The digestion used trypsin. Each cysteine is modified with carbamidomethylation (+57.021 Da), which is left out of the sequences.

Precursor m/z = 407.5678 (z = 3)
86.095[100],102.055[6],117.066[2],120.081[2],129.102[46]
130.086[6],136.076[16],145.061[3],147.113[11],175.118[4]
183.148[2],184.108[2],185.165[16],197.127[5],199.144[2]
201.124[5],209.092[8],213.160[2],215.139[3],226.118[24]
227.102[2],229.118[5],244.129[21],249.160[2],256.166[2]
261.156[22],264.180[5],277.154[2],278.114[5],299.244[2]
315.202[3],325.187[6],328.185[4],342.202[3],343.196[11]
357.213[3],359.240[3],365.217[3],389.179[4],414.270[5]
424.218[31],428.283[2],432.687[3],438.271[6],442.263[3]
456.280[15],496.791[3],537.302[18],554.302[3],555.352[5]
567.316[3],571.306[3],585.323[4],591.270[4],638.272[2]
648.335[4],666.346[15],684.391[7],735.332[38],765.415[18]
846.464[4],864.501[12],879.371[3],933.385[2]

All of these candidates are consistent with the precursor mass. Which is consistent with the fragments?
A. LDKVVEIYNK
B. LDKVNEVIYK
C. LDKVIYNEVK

(A)
The b and y ion matches total 13 for A, 7 for B and 8 for C.

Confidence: confident
Annotated peaks:
- 86.095: L/I immonium
- 102.055: E immonium
- 129.102: y1-H2O
- 130.086: y1-NH3
- 136.076: Y immonium
- 147.113: y1
- 199.144: int. VV
- 201.124: a2
- 229.118: b2
- 244.129: y2-NH3
- 249.160: int. IY-CO
- 261.156: y2
- 277.154: int. IY
- 278.114: int. YN
- 328.185: int. VVE
- 342.202: int. VEI
- 343.196: int. DKV
- 357.213: b3
- 424.218: y3
- 428.283: a4
- 438.271: b4-H2O
- 442.263: int. DKVV
- 456.280: b4
- 496.791: y8 2+
- 537.302: y4
- 554.302: y9 2+
- 555.352: b5
- 648.335: y5-H2O
- 666.346: y5
- 684.391: b6
- 765.415: y6
- 846.464: y7-H2O